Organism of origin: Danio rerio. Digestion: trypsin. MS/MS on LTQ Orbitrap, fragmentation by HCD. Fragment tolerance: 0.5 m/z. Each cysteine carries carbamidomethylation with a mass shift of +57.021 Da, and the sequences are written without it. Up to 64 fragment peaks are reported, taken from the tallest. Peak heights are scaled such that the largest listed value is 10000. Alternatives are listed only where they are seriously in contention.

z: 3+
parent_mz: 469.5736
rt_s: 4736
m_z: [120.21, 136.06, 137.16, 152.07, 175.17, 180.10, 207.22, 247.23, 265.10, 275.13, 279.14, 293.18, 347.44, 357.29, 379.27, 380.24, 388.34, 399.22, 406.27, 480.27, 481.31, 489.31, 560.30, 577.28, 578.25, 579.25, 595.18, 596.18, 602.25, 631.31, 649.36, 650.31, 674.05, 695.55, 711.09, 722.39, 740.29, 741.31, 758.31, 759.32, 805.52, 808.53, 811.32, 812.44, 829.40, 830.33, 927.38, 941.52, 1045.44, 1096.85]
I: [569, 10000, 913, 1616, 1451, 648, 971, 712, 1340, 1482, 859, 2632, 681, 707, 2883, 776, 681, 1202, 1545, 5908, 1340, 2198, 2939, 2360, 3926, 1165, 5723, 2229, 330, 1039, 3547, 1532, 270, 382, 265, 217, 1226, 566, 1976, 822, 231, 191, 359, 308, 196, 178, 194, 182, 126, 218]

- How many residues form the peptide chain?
  The peptide has 12 residues.

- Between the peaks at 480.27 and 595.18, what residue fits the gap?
  The two peaks differ by 114.91; this matches aspartate (D), residue mass 115.03.

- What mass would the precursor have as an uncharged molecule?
  1405.699 Da = 3 × (m/z − 1.00728).

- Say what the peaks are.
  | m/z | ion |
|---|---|
| 120.21 | imm. F |
| 136.06 | imm. Y |
| 152.07 | a1 |
| 175.17 | y1 |
| 180.10 | b1 |
| 265.10 | a2 |
| 275.13 | b2-18 |
| 293.18 | b2 |
| 379.27 | y3 |
| 380.24 | y3 M+1 |
| 388.34 | b3-18 |
| 406.27 | b3 |
| 480.27 | y4 |
| 481.31 | y4 M+1 |
| 489.31 | b4-18 |
| 560.30 | b5-18 |
| 577.28 | y5-18 |
| 578.25 | b5 |
| 579.25 | b5 M+1 |
| 595.18 | y5 |
| 596.18 | y5 M+1 |
| 631.31 | b6-18 |
| 649.36 | b6 |
| 650.31 | b6 M+1 |
| 758.31 | y6 |
| 759.32 | y6 M+1 |
| 811.32 | y7-18 |
| 829.40 | y7 |
| 927.38 | b8 |

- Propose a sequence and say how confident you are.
  [Acetyl]-HILTAAYDTGFR
Posterior probability: 90%